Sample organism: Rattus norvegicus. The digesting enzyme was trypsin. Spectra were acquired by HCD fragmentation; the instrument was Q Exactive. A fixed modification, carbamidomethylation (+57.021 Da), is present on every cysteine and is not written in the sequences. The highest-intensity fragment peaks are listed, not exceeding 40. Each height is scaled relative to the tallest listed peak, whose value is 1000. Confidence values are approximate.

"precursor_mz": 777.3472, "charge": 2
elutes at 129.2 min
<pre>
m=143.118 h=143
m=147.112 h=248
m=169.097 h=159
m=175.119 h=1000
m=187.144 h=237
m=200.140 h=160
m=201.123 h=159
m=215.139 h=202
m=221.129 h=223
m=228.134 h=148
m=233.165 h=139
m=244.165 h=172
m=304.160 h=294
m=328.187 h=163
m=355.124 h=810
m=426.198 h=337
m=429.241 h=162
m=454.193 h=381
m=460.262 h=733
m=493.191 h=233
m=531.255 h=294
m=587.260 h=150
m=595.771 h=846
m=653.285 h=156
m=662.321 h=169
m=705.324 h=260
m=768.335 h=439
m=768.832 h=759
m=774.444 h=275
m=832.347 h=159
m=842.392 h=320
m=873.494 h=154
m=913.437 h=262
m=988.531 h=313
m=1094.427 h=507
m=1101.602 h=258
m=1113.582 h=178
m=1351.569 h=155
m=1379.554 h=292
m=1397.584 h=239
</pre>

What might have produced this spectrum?
- FTDEMAHFDRER 0.99

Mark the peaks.
y1 175.119
a2 221.129
y2 304.160
y3 460.262
b4 493.191
y8(2+) 531.255
y9-17(2+) 587.260
y9(2+) 595.771
y10(2+) 653.285
y5-17 705.324
precursor-18(2+) 768.335
precursor-17(2+) 768.832
y6-17 842.392
y7-17 913.437
b9 1094.427
a11 1351.569
b11 1379.554